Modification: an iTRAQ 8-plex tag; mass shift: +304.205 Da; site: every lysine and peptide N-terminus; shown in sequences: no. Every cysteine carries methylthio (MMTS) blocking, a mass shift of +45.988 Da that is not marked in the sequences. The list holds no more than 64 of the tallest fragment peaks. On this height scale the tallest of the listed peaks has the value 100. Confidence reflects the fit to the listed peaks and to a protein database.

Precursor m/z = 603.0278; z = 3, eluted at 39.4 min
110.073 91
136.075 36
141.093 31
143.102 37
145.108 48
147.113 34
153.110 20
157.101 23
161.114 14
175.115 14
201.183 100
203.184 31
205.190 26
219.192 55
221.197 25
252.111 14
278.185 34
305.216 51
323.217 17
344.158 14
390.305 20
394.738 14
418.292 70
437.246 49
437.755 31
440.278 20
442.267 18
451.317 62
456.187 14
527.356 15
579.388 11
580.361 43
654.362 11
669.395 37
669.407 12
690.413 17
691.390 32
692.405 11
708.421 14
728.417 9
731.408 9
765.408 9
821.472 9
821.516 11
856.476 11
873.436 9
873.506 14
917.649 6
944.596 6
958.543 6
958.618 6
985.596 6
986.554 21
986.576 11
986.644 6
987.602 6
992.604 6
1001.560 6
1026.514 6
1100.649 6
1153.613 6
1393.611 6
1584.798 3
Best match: IHNFGLIQEK - 99%
Modified residues: only the fixed ones
Monoisotopic mass: 1806.0613 Da
Intensity explained: 37%
Cleavages seen: 8 of 9
Source protein: Very long-chain specific acyl-CoA dehydrogenase, mitochondrial (ACADVL, P49748)
Location: 373-382
Organism: Homo sapiens
Measured neutral mass: 1806.062 Da
Labelled peaks:
| m/z | ion |
|---|---|
| 110.073 | immonium H |
| 278.185 | b2^2 |
| 390.305 | a1 |
| 418.292 | b1 |
| 437.246 | b5^2 |
| 451.317 | y1 |
| 527.356 | a2 |
| 580.361 | y2 |
| 669.395 | b3 |
| 690.413 | y3-H2O |
| 691.390 | y3-NH3 |
| 708.421 | y3 |
| 821.516 | y4 |
| 856.476 | b5-NH3 |
| 986.576 | b6 |

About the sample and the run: The biological source of the sample is Homo sapiens. The sample: strain: Calu-3; material: cells. Proteolysis: trypsin. The instrument used was TripleTOF 5600.